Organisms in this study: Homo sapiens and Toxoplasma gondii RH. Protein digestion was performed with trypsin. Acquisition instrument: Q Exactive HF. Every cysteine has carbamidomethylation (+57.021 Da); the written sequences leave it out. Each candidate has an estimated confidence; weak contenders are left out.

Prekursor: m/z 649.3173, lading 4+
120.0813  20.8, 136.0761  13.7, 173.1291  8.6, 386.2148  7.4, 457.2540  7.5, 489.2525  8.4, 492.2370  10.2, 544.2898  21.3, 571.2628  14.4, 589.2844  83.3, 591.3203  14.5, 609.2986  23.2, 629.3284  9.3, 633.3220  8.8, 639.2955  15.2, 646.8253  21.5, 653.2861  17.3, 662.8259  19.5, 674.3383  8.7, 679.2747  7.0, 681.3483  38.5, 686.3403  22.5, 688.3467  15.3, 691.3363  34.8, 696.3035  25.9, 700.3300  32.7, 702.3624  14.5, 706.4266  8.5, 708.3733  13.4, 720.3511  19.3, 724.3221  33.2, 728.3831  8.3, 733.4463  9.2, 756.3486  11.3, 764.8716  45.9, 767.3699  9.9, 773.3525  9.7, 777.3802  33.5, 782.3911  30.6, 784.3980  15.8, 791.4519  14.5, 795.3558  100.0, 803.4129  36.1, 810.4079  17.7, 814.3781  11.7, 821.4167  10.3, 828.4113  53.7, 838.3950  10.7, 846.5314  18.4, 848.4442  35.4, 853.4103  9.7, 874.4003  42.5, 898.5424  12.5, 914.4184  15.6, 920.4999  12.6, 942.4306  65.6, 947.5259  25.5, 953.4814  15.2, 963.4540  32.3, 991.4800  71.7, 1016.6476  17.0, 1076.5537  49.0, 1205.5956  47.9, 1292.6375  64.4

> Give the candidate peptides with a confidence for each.
VQGHACAAFVNFSEEVEKAEMLK
Certainty: almost certain
Runners-up: none close

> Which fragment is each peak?
y5	591.3203
y7	848.4442
y8	947.5259
y9	1076.5537
y10	1205.5956
y11	1292.6375
y11++	646.8253
y12++	720.3511
y13++	777.3802
b6	653.2861
b7	724.3221
b8	795.3558
b9	942.4306
immonium F	120.0813